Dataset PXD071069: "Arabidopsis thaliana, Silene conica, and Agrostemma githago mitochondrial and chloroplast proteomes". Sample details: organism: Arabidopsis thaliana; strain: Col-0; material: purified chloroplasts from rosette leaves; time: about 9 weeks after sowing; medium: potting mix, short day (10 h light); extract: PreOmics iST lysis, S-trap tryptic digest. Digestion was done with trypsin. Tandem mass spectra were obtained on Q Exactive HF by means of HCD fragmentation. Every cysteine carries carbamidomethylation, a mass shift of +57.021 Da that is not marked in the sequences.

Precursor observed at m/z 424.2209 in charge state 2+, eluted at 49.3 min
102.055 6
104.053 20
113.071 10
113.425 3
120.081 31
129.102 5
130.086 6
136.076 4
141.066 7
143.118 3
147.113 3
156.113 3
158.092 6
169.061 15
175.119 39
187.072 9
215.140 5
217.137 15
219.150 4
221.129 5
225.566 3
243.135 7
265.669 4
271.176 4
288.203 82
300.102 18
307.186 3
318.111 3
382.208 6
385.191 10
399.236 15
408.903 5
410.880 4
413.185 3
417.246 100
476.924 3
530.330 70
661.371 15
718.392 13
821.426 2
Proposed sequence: EGMIELR, 99%
PTMs: none
Molecular formula: C35H62N10O12S
Mass error: +0.4 ppm
Intensity explained: 77%
Measured neutral mass: 846.427 Da
Residues whose order the peaks leave open: none
Annotation: a1 = 102.055; imm(M) = 104.053; y1-NH3 = 158.092; b2-H2O = 169.061; y1 = 175.119; b2 = 187.072; IE-CO internal = 215.140; IE internal = 243.135; y4++ = 265.669; y2-NH3 = 271.176; y2 = 288.203; b3-H2O = 300.102; b3 = 318.111; y3-H2O = 399.236; b4-H2O = 413.185; y3 = 417.246; y4 = 530.330; y5 = 661.371; y6 = 718.392